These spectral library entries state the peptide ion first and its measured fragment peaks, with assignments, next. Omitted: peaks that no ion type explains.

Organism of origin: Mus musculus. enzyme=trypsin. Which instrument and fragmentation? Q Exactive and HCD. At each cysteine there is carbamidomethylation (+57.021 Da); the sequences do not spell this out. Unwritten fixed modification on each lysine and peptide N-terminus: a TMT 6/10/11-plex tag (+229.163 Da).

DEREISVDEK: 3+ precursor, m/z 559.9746
102.055 22 immonium E
217.082 12 internal-DE-CO
230.170 85 intact tag
245.077 12 internal-DE
315.674 18 b3²⁺
345.197 100 b1
376.276 41 y1
380.195 16 b4²⁺
474.239 15 b2
480.253 12 b6²⁺
487.308 10 y2-H2O
505.319 63 y2
587.302 39 b8²⁺
620.345 39 y3
658.357 12 y9-H2O²⁺
667.361 37 y9²⁺
742.358 25 b4-NH3
806.446 18 y5
ID confidence: near certain, 99%